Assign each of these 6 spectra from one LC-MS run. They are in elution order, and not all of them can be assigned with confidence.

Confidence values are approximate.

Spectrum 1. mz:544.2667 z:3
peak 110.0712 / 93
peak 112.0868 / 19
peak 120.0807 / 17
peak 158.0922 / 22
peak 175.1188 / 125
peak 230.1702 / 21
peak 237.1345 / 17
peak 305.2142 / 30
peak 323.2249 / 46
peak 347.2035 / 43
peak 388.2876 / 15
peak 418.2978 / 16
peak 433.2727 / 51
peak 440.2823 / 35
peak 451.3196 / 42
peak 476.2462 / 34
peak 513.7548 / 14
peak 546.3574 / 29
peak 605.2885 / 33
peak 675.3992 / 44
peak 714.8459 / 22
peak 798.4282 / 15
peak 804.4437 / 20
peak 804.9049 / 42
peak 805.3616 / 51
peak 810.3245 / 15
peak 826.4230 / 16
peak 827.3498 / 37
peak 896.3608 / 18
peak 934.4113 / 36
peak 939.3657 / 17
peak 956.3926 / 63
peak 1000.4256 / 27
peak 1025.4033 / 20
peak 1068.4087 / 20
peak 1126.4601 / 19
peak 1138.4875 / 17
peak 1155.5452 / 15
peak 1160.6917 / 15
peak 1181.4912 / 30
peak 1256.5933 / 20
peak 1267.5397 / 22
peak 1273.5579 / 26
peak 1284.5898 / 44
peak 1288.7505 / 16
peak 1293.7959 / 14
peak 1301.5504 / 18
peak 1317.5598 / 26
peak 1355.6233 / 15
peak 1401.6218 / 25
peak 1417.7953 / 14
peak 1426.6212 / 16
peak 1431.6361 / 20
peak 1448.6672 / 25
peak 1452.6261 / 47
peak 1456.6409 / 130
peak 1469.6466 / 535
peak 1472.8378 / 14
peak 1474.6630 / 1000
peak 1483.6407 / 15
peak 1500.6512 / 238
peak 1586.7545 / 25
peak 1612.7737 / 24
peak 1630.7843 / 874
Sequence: [TMTpro]-QLEEAEEEATR with a sodium ion in place of a proton (+21.982 Da); the site is not settled 0.90
Explained peaks:
peak 110.0712 / 93 unknown
peak 112.0868 / 19 imm(R-NH3)
peak 120.0807 / 17 unknown
peak 158.0922 / 22 y1-NH3+
peak 175.1188 / 125 y1+
peak 230.1702 / 21 unknown
peak 237.1345 / 17 unknown
peak 305.2142 / 30 cleaved tag
peak 323.2249 / 46 unknown
peak 347.2035 / 43 y3+
peak 388.2876 / 15 unknown
peak 418.2978 / 16 unknown
peak 433.2727 / 51 b1+
peak 440.2823 / 35 unknown
peak 451.3196 / 42 unknown
peak 476.2462 / 34 y4+
peak 513.7548 / 14 unknown
peak 546.3574 / 29 b2+
peak 605.2885 / 33 y5+
peak 675.3992 / 44 b3+
peak 714.8459 / 22 unknown
peak 798.4282 / 15 a4+
peak 804.4437 / 20 unknown
peak 804.9049 / 42 unknown
peak 805.3616 / 51 y7+
peak 810.3245 / 15 unknown
peak 826.4230 / 16 b4+
peak 827.3498 / 37 unknown
peak 896.3608 / 18 unknown
peak 934.4113 / 36 unknown
peak 939.3657 / 17 y8-NH3+
peak 956.3926 / 63 y8+
peak 1000.4256 / 27 unknown
peak 1025.4033 / 20 unknown
peak 1068.4087 / 20 y9-NH3+
peak 1126.4601 / 19 unknown
peak 1138.4875 / 17 unknown
peak 1155.5452 / 15 b7+
peak 1160.6917 / 15 unknown
peak 1181.4912 / 30 y10-NH3+
peak 1256.5933 / 20 a8+
peak 1267.5397 / 22 unknown
peak 1273.5579 / 26 unknown
peak 1284.5898 / 44 b8+
peak 1288.7505 / 16 unknown
peak 1293.7959 / 14 unknown
peak 1301.5504 / 18 unknown
peak 1317.5598 / 26 unknown
peak 1355.6233 / 15 b9+
peak 1401.6218 / 25 unknown
peak 1417.7953 / 14 unknown
peak 1426.6212 / 16 unknown
peak 1431.6361 / 20 unknown
peak 1448.6672 / 25 unknown
peak 1452.6261 / 47 unknown
peak 1456.6409 / 130 unknown
peak 1469.6466 / 535 unknown
peak 1472.8378 / 14 unknown
peak 1474.6630 / 1000 unknown
peak 1483.6407 / 15 unknown
peak 1500.6512 / 238 unknown
peak 1586.7545 / 25 unknown
peak 1612.7737 / 24 unknown
peak 1630.7843 / 874 precursor+

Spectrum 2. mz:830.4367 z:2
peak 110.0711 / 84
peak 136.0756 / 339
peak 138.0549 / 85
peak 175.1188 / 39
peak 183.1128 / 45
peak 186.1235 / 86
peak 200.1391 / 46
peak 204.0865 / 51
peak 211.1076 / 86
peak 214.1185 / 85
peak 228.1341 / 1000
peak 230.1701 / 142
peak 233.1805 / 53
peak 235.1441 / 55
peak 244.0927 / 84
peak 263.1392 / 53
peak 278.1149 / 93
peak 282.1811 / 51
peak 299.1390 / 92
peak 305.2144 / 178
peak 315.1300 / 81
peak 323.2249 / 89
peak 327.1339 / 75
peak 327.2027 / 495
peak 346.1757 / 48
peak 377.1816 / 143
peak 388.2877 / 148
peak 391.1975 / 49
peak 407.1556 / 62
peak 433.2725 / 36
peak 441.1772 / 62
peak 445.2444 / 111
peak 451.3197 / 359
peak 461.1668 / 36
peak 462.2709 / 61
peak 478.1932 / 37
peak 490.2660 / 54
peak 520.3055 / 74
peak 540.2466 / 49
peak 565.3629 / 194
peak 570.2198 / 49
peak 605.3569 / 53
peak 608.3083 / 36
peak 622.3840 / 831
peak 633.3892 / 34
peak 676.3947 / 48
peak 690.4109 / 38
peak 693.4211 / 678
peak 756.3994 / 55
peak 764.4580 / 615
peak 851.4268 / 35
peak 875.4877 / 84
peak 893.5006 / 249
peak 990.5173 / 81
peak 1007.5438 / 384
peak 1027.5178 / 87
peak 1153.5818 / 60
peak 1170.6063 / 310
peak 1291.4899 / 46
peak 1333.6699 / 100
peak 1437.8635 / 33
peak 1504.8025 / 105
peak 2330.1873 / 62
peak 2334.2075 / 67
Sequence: INVYYNEAAGNK[TMTpro] 0.99
Modified residues: a TMTpro tag on K12
Explained peaks:
peak 110.0711 / 84 unknown
peak 136.0756 / 339 imm(Y)
peak 138.0549 / 85 unknown
peak 175.1188 / 39 unknown
peak 183.1128 / 45 unknown
peak 186.1235 / 86 int. NV-CO
peak 200.1391 / 46 a2+
peak 204.0865 / 51 unknown
peak 211.1076 / 86 b2-NH3+
peak 214.1185 / 85 int. NV
peak 228.1341 / 1000 b2+
peak 230.1701 / 142 unknown
peak 233.1805 / 53 unknown
peak 235.1441 / 55 int. VY-CO
peak 244.0927 / 84 int. NE
peak 263.1392 / 53 int. VY
peak 278.1149 / 93 int. YN
peak 282.1811 / 51 unknown
peak 299.1390 / 92 int. YY-CO
peak 305.2144 / 178 cleaved tag
peak 315.1300 / 81 int. NEA
peak 323.2249 / 89 unknown
peak 327.1339 / 75 int. YY
peak 327.2027 / 495 b3+
peak 346.1757 / 48 unknown
peak 377.1816 / 143 int. NVY
peak 388.2877 / 148 unknown
peak 391.1975 / 49 unknown
peak 407.1556 / 62 int. YNE
peak 433.2725 / 36 unknown
peak 441.1772 / 62 int. YYN
peak 445.2444 / 111 unknown
peak 451.3197 / 359 y1+
peak 461.1668 / 36 unknown
peak 462.2709 / 61 a4+
peak 478.1932 / 37 int. YNEA
peak 490.2660 / 54 b4+
peak 520.3055 / 74 unknown
peak 540.2466 / 49 int. NVYY
peak 565.3629 / 194 y2+
peak 570.2198 / 49 int. YYNE
peak 605.3569 / 53 y3-NH3+
peak 608.3083 / 36 unknown
peak 622.3840 / 831 y3+
peak 633.3892 / 34 unknown
peak 676.3947 / 48 y4-NH3+
peak 690.4109 / 38 unknown
peak 693.4211 / 678 y4+
peak 756.3994 / 55 unknown
peak 764.4580 / 615 y5+
peak 851.4268 / 35 unknown
peak 875.4877 / 84 y6-H2O+
peak 893.5006 / 249 y6+
peak 990.5173 / 81 y7-NH3+
peak 1007.5438 / 384 y7+
peak 1027.5178 / 87 unknown
peak 1153.5818 / 60 y8-NH3+
peak 1170.6063 / 310 y8+
peak 1291.4899 / 46 unknown
peak 1333.6699 / 100 y9+
peak 1437.8635 / 33 unknown
peak 1504.8025 / 105 unknown
peak 2330.1873 / 62 unknown
peak 2334.2075 / 67 unknown

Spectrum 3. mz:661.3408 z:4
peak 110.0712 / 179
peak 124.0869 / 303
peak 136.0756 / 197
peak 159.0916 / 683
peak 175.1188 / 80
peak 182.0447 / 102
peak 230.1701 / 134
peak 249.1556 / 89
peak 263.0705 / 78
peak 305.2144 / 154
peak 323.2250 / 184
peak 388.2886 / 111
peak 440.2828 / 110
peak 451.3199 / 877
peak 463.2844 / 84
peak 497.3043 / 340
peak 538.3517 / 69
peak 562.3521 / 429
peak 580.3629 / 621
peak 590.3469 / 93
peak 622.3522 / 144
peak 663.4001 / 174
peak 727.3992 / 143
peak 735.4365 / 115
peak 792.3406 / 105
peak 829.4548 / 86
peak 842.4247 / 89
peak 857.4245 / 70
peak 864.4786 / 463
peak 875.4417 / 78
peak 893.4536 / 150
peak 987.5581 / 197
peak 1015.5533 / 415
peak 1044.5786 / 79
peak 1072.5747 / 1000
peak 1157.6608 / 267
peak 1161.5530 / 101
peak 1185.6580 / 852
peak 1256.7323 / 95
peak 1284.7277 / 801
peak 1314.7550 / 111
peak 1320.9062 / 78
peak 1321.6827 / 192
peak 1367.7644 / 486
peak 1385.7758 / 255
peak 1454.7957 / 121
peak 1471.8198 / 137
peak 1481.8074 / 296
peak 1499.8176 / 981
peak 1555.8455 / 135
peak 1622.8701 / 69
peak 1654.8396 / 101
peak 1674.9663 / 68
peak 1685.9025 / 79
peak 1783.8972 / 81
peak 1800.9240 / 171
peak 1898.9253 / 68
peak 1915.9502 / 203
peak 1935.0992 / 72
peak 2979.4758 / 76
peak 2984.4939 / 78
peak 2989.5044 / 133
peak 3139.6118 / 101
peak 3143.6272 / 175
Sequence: unassigned

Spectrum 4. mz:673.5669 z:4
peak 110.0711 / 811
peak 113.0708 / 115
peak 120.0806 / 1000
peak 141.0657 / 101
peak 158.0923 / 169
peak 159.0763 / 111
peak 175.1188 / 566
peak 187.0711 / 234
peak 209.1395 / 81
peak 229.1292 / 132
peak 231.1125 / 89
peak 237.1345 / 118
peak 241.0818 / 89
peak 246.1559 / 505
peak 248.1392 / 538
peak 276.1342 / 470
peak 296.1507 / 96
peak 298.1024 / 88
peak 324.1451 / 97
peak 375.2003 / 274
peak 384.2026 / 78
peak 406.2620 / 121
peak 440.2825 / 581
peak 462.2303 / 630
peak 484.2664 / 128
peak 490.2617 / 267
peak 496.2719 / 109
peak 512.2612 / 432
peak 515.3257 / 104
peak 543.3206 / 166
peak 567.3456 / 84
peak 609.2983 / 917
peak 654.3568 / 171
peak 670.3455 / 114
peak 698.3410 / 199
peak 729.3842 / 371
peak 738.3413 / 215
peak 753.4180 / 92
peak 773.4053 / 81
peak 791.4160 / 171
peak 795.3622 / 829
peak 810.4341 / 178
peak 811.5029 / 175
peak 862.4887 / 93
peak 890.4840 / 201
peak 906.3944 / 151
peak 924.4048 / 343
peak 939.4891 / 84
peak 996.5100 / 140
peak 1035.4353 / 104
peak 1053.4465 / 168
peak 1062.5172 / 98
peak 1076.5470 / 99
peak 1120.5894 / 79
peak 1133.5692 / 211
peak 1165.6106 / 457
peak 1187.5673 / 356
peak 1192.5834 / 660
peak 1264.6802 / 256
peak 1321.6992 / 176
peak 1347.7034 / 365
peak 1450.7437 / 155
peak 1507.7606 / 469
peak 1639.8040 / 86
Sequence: [TMTpro]-AFVH[Carbamidomethyl]WYVGEGMEEGEFSEAR 0.55
Explained peaks:
peak 110.0711 / 811 imm(H)
peak 113.0708 / 115 unknown
peak 120.0806 / 1000 imm(F)
peak 141.0657 / 101 unknown
peak 158.0923 / 169 y1-NH3+
peak 159.0763 / 111 int. GE-CO
peak 175.1188 / 566 y1+
peak 187.0711 / 234 int. GE
peak 209.1395 / 81 unknown
peak 229.1292 / 132 y2-NH3+
peak 231.1125 / 89 unknown
peak 237.1345 / 118 unknown
peak 241.0818 / 89 unknown
peak 246.1559 / 505 y2+
peak 248.1392 / 538 unknown
peak 276.1342 / 470 unknown
peak 296.1507 / 96 y5-H2O++
peak 298.1024 / 88 unknown
peak 324.1451 / 97 unknown
peak 375.2003 / 274 y3+
peak 384.2026 / 78 unknown
peak 406.2620 / 121 unknown
peak 440.2825 / 581 unknown
peak 462.2303 / 630 y4+
peak 484.2664 / 128 unknown
peak 490.2617 / 267 unknown
peak 496.2719 / 109 unknown
peak 512.2612 / 432 unknown
peak 515.3257 / 104 unknown
peak 543.3206 / 166 unknown
peak 567.3456 / 84 unknown
peak 609.2983 / 917 y5+
peak 654.3568 / 171 unknown
peak 670.3455 / 114 unknown
peak 698.3410 / 199 unknown
peak 729.3842 / 371 unknown
peak 738.3413 / 215 y6+
peak 753.4180 / 92 unknown
peak 773.4053 / 81 unknown
peak 791.4160 / 171 unknown
peak 795.3622 / 829 y7+
peak 810.4341 / 178 unknown
peak 811.5029 / 175 unknown
peak 862.4887 / 93 unknown
peak 890.4840 / 201 unknown
peak 906.3944 / 151 y8-H2O+
peak 924.4048 / 343 y8+
peak 939.4891 / 84 unknown
peak 996.5100 / 140 unknown
peak 1035.4353 / 104 y17++
peak 1053.4465 / 168 y9+
peak 1062.5172 / 98 unknown
peak 1076.5470 / 99 unknown
peak 1120.5894 / 79 unknown
peak 1133.5692 / 211 unknown
peak 1165.6106 / 457 b6+
peak 1187.5673 / 356 unknown
peak 1192.5834 / 660 unknown
peak 1264.6802 / 256 b7+
peak 1321.6992 / 176 b8+
peak 1347.7034 / 365 unknown
peak 1450.7437 / 155 b9+
peak 1507.7606 / 469 b10+
peak 1639.8040 / 86 unknown

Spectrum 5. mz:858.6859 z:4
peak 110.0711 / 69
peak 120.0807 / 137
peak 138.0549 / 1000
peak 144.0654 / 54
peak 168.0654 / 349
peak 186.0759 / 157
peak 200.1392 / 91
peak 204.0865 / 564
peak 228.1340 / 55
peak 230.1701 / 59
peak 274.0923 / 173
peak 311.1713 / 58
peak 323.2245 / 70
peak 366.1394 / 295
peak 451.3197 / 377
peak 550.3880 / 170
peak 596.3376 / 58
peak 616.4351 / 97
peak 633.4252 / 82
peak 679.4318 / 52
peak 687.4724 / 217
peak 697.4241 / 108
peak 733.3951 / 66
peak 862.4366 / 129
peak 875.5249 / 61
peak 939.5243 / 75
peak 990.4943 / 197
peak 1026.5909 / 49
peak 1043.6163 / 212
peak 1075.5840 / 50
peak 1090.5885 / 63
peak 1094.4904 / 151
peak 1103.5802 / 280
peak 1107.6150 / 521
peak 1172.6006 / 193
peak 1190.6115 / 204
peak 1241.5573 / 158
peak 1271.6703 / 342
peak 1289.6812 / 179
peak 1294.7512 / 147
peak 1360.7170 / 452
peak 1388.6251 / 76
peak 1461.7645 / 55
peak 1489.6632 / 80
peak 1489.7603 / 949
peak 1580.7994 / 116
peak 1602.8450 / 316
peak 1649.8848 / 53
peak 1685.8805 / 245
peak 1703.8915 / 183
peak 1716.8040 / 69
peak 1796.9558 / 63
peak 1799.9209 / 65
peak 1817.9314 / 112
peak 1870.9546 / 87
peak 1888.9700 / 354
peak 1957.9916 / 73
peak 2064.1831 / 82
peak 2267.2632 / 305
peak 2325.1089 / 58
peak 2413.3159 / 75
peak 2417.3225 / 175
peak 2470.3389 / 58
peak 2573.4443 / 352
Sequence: [TMTpro]-AYH[Carbamidomethyl]EQLSVAEITNAC[Carbamidomethyl]FEPANQM[Oxidation]VK[TMTpro] 0.35
Explained peaks:
peak 110.0711 / 69 imm(H)
peak 120.0807 / 137 imm(F)
peak 138.0549 / 1000 unknown
peak 144.0654 / 54 unknown
peak 168.0654 / 349 unknown
peak 186.0759 / 157 unknown
peak 200.1392 / 91 unknown
peak 204.0865 / 564 unknown
peak 228.1340 / 55 unknown
peak 230.1701 / 59 unknown
peak 274.0923 / 173 unknown
peak 311.1713 / 58 unknown
peak 323.2245 / 70 unknown
peak 366.1394 / 295 unknown
peak 451.3197 / 377 y1+
peak 550.3880 / 170 y2+
peak 596.3376 / 58 unknown
peak 616.4351 / 97 unknown
peak 633.4252 / 82 y3-CH4SO+
peak 679.4318 / 52 unknown
peak 687.4724 / 217 unknown
peak 697.4241 / 108 y3+
peak 733.3951 / 66 b3+
peak 862.4366 / 129 b4+
peak 875.5249 / 61 y5-CH4SO+
peak 939.5243 / 75 y5+
peak 990.4943 / 197 b5+
peak 1026.5909 / 49 unknown
peak 1043.6163 / 212 y7-CH4SO+
peak 1075.5840 / 50 a6+
peak 1090.5885 / 63 y7-NH3+
peak 1094.4904 / 151 unknown
peak 1103.5802 / 280 b6+
peak 1107.6150 / 521 y7+
peak 1172.6006 / 193 b7-H2O+
peak 1190.6115 / 204 b7+
peak 1241.5573 / 158 unknown
peak 1271.6703 / 342 b8-H2O+
peak 1289.6812 / 179 b8+
peak 1294.7512 / 147 unknown
peak 1360.7170 / 452 b9+
peak 1388.6251 / 76 unknown
peak 1461.7645 / 55 a10+
peak 1489.6632 / 80 unknown
peak 1489.7603 / 949 b10+
peak 1580.7994 / 116 unknown
peak 1602.8450 / 316 b11+
peak 1649.8848 / 53 unknown
peak 1685.8805 / 245 b12-H2O+
peak 1703.8915 / 183 b12+
peak 1716.8040 / 69 unknown
peak 1796.9558 / 63 unknown
peak 1799.9209 / 65 b13-H2O+
peak 1817.9314 / 112 b13+
peak 1870.9546 / 87 b14-H2O+
peak 1888.9700 / 354 b14+
peak 1957.9916 / 73 unknown
peak 2064.1831 / 82 unknown
peak 2267.2632 / 305 unknown
peak 2325.1089 / 58 b17+
peak 2413.3159 / 75 unknown
peak 2417.3225 / 175 unknown
peak 2470.3389 / 58 unknown
peak 2573.4443 / 352 unknown

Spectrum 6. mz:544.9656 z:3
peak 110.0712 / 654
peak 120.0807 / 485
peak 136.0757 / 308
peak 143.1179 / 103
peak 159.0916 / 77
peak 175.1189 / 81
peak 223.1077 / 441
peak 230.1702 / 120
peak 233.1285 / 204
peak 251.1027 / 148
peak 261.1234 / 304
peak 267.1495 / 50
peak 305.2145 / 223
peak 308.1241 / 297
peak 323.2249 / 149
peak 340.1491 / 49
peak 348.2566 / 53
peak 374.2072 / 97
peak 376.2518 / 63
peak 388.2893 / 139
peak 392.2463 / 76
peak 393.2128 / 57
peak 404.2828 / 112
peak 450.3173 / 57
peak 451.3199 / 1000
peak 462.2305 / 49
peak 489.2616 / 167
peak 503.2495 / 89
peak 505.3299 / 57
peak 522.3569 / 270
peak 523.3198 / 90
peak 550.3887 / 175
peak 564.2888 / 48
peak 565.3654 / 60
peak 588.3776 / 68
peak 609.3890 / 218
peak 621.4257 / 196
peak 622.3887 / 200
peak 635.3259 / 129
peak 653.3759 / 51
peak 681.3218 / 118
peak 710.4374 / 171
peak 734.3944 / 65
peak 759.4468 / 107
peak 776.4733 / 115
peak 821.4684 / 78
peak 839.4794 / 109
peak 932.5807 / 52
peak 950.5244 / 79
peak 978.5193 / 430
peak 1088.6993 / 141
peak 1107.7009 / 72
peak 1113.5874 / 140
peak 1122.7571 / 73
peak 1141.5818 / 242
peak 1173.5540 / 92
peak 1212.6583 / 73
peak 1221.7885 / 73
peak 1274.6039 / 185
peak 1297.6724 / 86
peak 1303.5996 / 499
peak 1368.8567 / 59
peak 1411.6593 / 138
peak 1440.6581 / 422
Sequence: SYGIPYIETSAK[TMTpro] 0.99
Modified residues: a TMTpro tag on K12
Explained peaks:
peak 110.0712 / 654 unknown
peak 120.0807 / 485 unknown
peak 136.0757 / 308 imm(Y)
peak 143.1179 / 103 unknown
peak 159.0916 / 77 unknown
peak 175.1189 / 81 unknown
peak 223.1077 / 441 a2+
peak 230.1702 / 120 unknown
peak 233.1285 / 204 unknown
peak 251.1027 / 148 b2+
peak 261.1234 / 304 unknown
peak 267.1495 / 50 unknown
peak 305.2145 / 223 cleaved tag
peak 308.1241 / 297 b3+
peak 323.2249 / 149 unknown
peak 340.1491 / 49 unknown
peak 348.2566 / 53 unknown
peak 374.2072 / 97 int. IPY
peak 376.2518 / 63 unknown
peak 388.2893 / 139 unknown
peak 392.2463 / 76 unknown
peak 393.2128 / 57 unknown
peak 404.2828 / 112 unknown
peak 450.3173 / 57 unknown
peak 451.3199 / 1000 y1+
peak 462.2305 / 49 unknown
peak 489.2616 / 167 unknown
peak 503.2495 / 89 int. PYIE
peak 505.3299 / 57 y2-NH3+
peak 522.3569 / 270 y2+
peak 523.3198 / 90 unknown
peak 550.3887 / 175 unknown
peak 564.2888 / 48 unknown
peak 565.3654 / 60 unknown
peak 588.3776 / 68 unknown
peak 609.3890 / 218 y3+
peak 621.4257 / 196 unknown
peak 622.3887 / 200 unknown
peak 635.3259 / 129 unknown
peak 653.3759 / 51 unknown
peak 681.3218 / 118 b6+
peak 710.4374 / 171 y4+
peak 734.3944 / 65 unknown
peak 759.4468 / 107 unknown
peak 776.4733 / 115 unknown
peak 821.4684 / 78 y5-H2O+
peak 839.4794 / 109 y5+
peak 932.5807 / 52 unknown
peak 950.5244 / 79 unknown
peak 978.5193 / 430 unknown
peak 1088.6993 / 141 unknown
peak 1107.7009 / 72 unknown
peak 1113.5874 / 140 unknown
peak 1122.7571 / 73 unknown
peak 1141.5818 / 242 unknown
peak 1173.5540 / 92 unknown
peak 1212.6583 / 73 unknown
peak 1221.7885 / 73 unknown
peak 1274.6039 / 185 unknown
peak 1297.6724 / 86 unknown
peak 1303.5996 / 499 unknown
peak 1368.8567 / 59 unknown
peak 1411.6593 / 138 unknown
peak 1440.6581 / 422 unknown

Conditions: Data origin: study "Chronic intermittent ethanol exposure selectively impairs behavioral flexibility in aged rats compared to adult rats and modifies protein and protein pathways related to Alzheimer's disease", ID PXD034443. The sample comes from Rattus norvegicus. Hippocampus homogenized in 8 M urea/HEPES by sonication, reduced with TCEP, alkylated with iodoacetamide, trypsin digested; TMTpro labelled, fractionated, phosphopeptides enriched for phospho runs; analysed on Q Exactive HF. Sample details: material: hippocampus; time: young adult (8 weeks old at start); tmt mix: ethanol gavage and water gavage rats; fraction: 23. The digest was prepared with trypsin. MS used: Q Exactive HF.